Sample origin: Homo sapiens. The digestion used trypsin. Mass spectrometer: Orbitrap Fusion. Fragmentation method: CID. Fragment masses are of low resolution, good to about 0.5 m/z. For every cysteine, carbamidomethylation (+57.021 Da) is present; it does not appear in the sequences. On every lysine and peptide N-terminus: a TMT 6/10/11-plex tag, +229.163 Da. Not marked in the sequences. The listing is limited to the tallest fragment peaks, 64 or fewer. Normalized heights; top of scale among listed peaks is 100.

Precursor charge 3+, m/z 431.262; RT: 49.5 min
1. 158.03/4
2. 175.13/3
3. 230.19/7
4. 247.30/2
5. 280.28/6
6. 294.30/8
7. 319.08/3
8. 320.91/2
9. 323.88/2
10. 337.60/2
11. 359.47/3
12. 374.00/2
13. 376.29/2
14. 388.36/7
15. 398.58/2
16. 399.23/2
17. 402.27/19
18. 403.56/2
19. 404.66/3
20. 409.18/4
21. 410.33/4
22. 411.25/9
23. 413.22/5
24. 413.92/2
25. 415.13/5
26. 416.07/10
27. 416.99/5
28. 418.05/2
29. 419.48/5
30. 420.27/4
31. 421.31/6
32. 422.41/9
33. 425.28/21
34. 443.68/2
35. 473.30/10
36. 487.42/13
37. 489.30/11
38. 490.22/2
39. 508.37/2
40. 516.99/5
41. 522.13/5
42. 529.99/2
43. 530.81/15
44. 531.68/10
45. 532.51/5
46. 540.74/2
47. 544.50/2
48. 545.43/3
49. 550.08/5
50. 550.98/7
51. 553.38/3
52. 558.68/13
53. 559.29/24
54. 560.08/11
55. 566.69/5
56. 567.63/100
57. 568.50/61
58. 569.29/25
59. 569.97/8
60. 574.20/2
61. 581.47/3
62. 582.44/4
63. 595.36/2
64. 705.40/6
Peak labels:
* 175.13 = y1+
* 294.30 = b1++
* 319.08 = y3+
* 402.27 = b3++
* 425.28 = precursor-H2O+++
* 487.42 = b5++
* 489.30 = y5+
* 490.22 = y5+ iso1
* 530.81 = b6++
* 559.29 = b7++ or a1+
* 705.40 = y7+
Matches:
- KSEGLSGR | probable, 95%
Modifications: only the fixed ones
Monoisotopic mass: 1290.7661 Da
Backbone bonds with an ion: 5 of 7
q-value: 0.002
Protein match: Pachytene checkpoint protein 2 homolog (TRIP13, Q15645)
Protein positions: 379-386
Measured neutral mass: 1290.764 Da
Residues whose order the peaks leave open: S2-E3, G4-L5